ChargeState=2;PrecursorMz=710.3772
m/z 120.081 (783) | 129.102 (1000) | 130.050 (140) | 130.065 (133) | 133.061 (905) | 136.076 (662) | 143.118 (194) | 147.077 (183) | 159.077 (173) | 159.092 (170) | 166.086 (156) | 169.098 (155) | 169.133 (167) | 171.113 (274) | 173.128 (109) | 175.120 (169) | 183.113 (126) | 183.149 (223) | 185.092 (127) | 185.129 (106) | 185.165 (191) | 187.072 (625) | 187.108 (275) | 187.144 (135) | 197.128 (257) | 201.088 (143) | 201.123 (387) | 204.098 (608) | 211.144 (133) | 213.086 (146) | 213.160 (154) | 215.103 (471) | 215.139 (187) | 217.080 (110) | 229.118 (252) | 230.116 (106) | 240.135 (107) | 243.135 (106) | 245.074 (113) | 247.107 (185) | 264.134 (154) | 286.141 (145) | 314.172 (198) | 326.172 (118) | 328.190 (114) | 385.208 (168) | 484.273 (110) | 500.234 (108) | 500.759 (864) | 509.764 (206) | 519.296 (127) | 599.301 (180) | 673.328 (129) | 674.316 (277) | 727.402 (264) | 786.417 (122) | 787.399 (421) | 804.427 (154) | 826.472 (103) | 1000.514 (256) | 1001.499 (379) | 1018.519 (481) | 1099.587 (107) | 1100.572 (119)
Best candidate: QYKVGDIVDVVAN
How sure: very strong
Modifications: none
Share of listed intensity explained: 59%
Cleavages seen: 5 of 12
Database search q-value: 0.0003
Order not fixed by the main ion series: Q1-V4, G5-I7, V8-D9
Labelled peaks: y1+ (133.061) | b9-H2O++ (500.759) | immonium Y (136.076) | y2-NH3+ (187.072) | y2+ (204.098) | b9+ (1018.519) | VD internal (215.103) | b7-NH3+ (787.399) | DI-CO internal (201.123) | b9-NH3+ (1001.499) | b6-NH3+ (674.316) | VD-CO internal (187.108) | VA internal (171.113) | DI internal (229.118) | b9++ (509.764) | VDV internal (314.172) | VA-CO internal (143.118) | IV-CO internal (185.165) | y6-NH3+ (599.301) | y4-NH3+ (385.208) | IV internal (213.160) | b7+ (804.427) | a2+ (264.134) | y3-NH3+ (286.141) | b6-H2O+ (673.328) | b4+ (519.296) | b7-H2O+ (786.417) | b10-NH3+ (1100.572) | y5-NH3+ (500.234) | b10-H2O+ (1099.587)

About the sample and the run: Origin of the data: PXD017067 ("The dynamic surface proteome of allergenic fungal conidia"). Sample conditions: organism: Alternaria alternata; material: resting conidia. Enzyme used for proteolysis: trypsin. The measurements were made on Q Exactive.